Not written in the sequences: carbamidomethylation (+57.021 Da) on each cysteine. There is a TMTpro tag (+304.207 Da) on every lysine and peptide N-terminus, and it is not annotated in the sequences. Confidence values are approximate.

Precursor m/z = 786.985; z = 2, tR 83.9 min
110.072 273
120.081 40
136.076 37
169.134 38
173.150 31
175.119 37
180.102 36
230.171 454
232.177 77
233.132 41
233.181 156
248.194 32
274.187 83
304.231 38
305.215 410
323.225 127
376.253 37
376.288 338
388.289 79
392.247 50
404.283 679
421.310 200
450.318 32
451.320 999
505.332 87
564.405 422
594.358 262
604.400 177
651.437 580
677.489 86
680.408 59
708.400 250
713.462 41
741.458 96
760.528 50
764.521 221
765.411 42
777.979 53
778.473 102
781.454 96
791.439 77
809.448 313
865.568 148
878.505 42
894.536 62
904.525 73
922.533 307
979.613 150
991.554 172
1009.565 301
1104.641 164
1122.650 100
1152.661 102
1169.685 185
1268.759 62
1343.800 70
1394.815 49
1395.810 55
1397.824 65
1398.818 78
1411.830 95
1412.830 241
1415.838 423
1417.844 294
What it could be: {"VW(+3.99)NTLSIK": 0.90}
PTMs: oxidation to kynurenine on W2
Formula: C60[13C]14H123N13[15N]4O19
Cleavages seen: 7 of 7
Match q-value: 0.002
From protein: Gem-associated protein 5 (GEMIN5, Q8TEQ6)
Protein positions: 406-413
Neutral mass: 1571.955 Da
Order not shown by the fragments: none
Peaks accounted for: intact tag = 305.215 | a_1 = 376.288 | b_1 = 404.283 | y_1 = 451.320 | y_2 = 564.405 | b_2 = 594.358 | y_3 = 651.437 | a_3 = 680.408 | b_3 = 708.400 | y_4 = 764.521 | prec-H2O 2+ = 777.979 | prec-NH3 2+ = 778.473 | a_4 = 781.454 | b_4-H2O = 791.439 | b_4 = 809.448 | y_5 = 865.568 | a_5 = 894.536 | b_5-H2O = 904.525 | b_5 = 922.533 | y_6 = 979.613 | b_6-H2O = 991.554 | b_6 = 1009.565 | b_7-H2O = 1104.641 | b_7 = 1122.650 | y_7-NH3 = 1152.661 | y_7 = 1169.685

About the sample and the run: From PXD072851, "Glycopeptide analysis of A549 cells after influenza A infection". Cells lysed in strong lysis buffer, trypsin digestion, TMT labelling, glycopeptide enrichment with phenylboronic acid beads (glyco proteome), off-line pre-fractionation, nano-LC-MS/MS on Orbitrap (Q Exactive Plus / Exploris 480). Sample details: organism: Homo sapiens; influenza A virus; strain: A549; material: cells; fraction: F13. Enzyme used for proteolysis: trypsin. The spectra were recorded with HCD fragmentation.